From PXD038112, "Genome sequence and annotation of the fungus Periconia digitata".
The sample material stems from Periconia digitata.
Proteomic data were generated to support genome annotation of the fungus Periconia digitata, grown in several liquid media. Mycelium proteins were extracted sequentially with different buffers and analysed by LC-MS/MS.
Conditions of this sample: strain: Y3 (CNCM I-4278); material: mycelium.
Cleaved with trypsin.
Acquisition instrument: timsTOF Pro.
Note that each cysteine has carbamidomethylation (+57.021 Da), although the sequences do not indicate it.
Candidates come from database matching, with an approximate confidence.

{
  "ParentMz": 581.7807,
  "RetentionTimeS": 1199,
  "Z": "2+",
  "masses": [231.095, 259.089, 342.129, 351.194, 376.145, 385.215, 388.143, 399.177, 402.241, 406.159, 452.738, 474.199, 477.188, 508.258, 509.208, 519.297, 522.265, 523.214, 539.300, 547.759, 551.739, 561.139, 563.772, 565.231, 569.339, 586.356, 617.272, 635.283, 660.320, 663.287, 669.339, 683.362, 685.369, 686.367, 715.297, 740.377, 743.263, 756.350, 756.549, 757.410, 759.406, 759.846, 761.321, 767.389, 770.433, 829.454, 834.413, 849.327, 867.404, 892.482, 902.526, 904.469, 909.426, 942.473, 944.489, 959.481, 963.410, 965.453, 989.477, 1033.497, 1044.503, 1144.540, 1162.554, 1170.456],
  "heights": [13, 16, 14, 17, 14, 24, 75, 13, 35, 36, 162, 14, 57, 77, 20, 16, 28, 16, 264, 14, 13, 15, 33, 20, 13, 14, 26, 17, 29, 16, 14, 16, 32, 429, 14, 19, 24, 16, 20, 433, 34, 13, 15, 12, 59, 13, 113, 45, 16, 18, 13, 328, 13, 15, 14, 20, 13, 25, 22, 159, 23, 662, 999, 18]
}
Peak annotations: 402.241 [y3+], 539.300 [y4+], 686.367 [y5+], 757.410 [y6+], 904.469 [y7+], 452.738 [y7++], 1033.497 [y8+], 259.089 [b2+], 406.159 [b3+], 477.188 [b4+], 761.321 [b6+], 385.215 [y3-NH3+], 522.265 [y4-NH3+], 669.339 [y5-NH3+], 740.377 [y6-NH3+], 508.258 [y8-H2O++], 388.143 [b3-H2O+], 231.095 [a2+], 1162.554 [parent+], 399.177 [int FHN]
Proposed sequence: EEFAFHNLR, 99%
Modified residues: none
Calculated mass: 1161.5567 Da
Error: -8.5 ppm
Bonds covered: 6 of 8
Organism: Periconia digitata